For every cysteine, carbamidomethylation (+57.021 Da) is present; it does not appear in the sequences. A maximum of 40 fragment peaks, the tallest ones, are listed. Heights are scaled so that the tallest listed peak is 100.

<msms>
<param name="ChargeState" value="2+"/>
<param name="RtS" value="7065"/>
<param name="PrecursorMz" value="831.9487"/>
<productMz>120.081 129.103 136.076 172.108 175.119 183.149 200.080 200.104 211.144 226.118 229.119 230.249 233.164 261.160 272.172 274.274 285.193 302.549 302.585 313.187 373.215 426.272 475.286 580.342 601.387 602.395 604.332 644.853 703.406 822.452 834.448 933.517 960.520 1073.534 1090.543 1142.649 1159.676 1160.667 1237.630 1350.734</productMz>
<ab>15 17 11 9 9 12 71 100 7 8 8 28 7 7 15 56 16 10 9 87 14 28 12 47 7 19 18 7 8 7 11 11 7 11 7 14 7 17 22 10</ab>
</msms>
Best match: [+43.0058]-GVIIFQQMVENLTK (85%) or none of these (15%)
PTMs: carbamylation on the N-terminus
Elemental formula: C74H123N19O22S
Monoisotopic mass: 1661.8811 Da
Error: +1.1 ppm
Matched intensity: 50%
Bond coverage: 8 of 13
Protein's organism: Tenebrio molitor
Observed mass: 1661.883 Da
Ion assignments:
200.104  b2
313.187  b3
426.272  b4
1237.630  y10
604.332  y5
129.103  y1-H2O
285.193  a3
120.081  immonium F
475.286  y4
834.448  y7
1073.534  y9-NH3
1350.734  y11
172.108  a2
229.119  internal VE
703.406  y6
233.164  internal IF-CO
1090.543  y9
261.160  internal IF

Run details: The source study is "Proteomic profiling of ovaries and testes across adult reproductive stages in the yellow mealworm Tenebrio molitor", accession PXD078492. The specimen is from Tenebrio molitor. Conditions of this sample: material: ovary; time: 1 days post-eclosion. Protein digestion was performed with trypsin. Acquisition details: instrument Q Exactive HF, fragmentation HCD.